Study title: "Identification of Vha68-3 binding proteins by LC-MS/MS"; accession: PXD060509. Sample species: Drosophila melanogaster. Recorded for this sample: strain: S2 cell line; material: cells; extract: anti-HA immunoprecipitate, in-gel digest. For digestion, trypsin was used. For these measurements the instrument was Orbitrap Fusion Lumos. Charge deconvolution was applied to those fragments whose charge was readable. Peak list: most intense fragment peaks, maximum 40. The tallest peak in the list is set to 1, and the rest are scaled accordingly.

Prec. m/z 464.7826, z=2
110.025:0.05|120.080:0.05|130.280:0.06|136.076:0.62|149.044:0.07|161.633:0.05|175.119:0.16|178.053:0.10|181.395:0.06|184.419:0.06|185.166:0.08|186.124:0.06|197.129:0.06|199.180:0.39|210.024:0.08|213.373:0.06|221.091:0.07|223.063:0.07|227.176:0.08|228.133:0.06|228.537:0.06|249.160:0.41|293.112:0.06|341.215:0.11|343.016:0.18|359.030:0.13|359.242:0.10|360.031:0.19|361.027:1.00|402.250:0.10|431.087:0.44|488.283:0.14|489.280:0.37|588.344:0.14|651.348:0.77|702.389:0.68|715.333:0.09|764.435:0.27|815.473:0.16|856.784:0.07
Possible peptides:
1. ILNVSINR: 99%
Modified residues: none; Precursor mass error: +0.5 ppm; Share of listed intensity explained: 28%; Backbone bonds with an ion: 6 of 7; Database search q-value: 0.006; Residues the ladder does not order: I6-N7
Fragment annotation: 175.12: y1 | 199.18: a2 | 227.18: b2 | 341.22: b3 | 402.25: y3 | 489.28: y4 | 588.34: y5 | 702.39: y6 | 815.47: y7